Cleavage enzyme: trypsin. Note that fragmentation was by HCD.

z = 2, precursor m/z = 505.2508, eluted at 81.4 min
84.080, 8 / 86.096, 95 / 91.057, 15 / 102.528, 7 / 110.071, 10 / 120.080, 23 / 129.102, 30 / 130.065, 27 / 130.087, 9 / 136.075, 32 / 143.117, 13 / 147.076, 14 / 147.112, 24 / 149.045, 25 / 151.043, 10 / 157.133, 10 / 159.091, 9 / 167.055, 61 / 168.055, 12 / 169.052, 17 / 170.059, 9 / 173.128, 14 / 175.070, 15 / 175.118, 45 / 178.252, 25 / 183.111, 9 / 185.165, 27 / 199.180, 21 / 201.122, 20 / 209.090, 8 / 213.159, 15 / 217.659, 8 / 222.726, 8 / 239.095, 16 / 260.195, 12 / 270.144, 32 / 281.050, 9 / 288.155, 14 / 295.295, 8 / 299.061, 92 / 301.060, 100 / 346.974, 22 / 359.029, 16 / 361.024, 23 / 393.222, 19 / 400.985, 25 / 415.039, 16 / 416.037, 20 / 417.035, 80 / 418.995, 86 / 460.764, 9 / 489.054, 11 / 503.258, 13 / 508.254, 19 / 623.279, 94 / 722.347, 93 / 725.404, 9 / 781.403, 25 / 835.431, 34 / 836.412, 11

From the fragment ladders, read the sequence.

The precursor ion at m/z 505.2508 carries charge 2+, so its neutral mass is 1008.487 Da.

y series read C-terminus first; origin at water plus a proton (19.018):
y1 175.118: +156.100 = R
y3 393.222: +218.104 = a gap that fits A + F (order open)
y4 508.254: +115.032 = D
y5 623.279: +115.025 = D
y6 722.347: +99.068 = V
y7 835.431: +113.084 = L/I
Last y ion to whole peptide (MH+): 174.06 = a gap that fits A + C, or S + S (order open)

From the N-terminus, the b series, with one proton (1.007) as its origin:
b2 175.070: +174.063 = a gap that fits A + C, or S + S (order open)
b3 288.155: +113.085 = L/I

Sequence with mass gaps: (174.063 Da)LVDD(218.104 Da)R. I and L are not distinguished.

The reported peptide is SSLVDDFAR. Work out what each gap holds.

SS accounts for the 174.063 gap (calc. 174.064).
FA accounts for the 218.104 gap (calc. 218.106).
The peptide's calculated mass is 1008.488 Da.

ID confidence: 99%
What each peak is: 86.10 = imm(L/I) | 623.28 = y5 | 722.35 = y6 | 175.12 = y1 | 835.43 = y7 | 270.14 = b3-H2O | 120.08 = imm(F) | 393.22 = y3 | 508.25 = y4 | 175.07 = b2 | 147.08 = a2 | 288.16 = b3